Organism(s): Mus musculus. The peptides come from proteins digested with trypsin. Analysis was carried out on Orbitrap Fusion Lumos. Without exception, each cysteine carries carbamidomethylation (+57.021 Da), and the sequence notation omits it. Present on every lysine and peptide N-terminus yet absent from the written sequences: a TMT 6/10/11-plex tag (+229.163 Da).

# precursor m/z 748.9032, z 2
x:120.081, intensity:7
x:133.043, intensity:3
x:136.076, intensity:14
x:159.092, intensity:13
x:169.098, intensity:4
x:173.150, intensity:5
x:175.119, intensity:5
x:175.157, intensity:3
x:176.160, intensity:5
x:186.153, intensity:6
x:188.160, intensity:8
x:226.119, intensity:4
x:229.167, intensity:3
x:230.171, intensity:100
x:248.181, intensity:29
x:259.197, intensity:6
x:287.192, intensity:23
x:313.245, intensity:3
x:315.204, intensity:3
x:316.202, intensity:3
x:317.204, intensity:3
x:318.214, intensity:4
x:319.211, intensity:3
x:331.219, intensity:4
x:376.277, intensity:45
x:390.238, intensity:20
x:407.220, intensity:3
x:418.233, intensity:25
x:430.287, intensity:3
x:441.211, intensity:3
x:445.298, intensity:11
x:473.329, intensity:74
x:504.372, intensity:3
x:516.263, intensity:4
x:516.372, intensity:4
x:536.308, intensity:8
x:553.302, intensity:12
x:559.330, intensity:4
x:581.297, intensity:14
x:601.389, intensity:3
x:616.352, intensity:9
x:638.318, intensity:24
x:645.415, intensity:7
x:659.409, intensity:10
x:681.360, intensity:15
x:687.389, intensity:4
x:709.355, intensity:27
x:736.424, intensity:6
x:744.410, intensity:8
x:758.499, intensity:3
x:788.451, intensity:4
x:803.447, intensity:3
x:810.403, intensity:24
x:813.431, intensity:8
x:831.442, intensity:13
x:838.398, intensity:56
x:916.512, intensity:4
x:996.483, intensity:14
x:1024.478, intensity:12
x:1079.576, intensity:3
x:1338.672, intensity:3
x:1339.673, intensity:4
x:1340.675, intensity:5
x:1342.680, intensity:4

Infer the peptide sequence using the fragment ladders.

Precursor (2+) at m/z 748.9032: neutral mass 1495.792 Da.

y ions, from the C-terminus, starting at water plus a proton (19.018):
y1 376.277: +357.259 = K(+229.16)
y2 473.329: +97.052 = P
y3 659.409: +186.080 = W
y4 788.451: +129.042 = E
y(n) 916.512: +128.061 = a gap, perhaps Q, or A + G
y(n) 1079.576: +163.064 = Y
Last y ion to whole peptide (MH+): 417.22 = a gap, perhaps G + M, or S + T, after taking off the terminal +229.16

b series, reading in from the N-terminus, initial value a proton (1.007):
b1 287.192: +286.185 = G with the terminal +229.16
b2 418.233: +131.041 = M
b3 581.297: +163.064 = Y
b4 638.318: +57.021 = G
b5 709.355: +71.037 = A
b6 838.398: +129.043 = E
b7 1024.478: +186.080 = W
From the last b ion to the whole peptide (MH+ - H2O): 454.31 = a gap, perhaps K(+229.16) + P

Peptide: GMYGAEWPK | calculated mass: 1495.790 Da.

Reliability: very high, 99%
Assignments: 136.076 [imm(Y)] | 159.092 [imm(W)] | 230.171 [tag ion] | 259.197 [a1] | 287.192 [b1] | 376.277 [y1] | 390.238 [a2] | 418.233 [b2] | 473.329 [y2] | 553.302 [a3] | 581.297 [b3] | 638.318 [b4] | 659.409 [y3] | 681.360 [a5] | 709.355 [b5] | 788.451 [y4] | 810.403 [a6] | 838.398 [b6] | 916.512 [y6] | 996.483 [a7] | 1024.478 [b7] | 1079.576 [y7]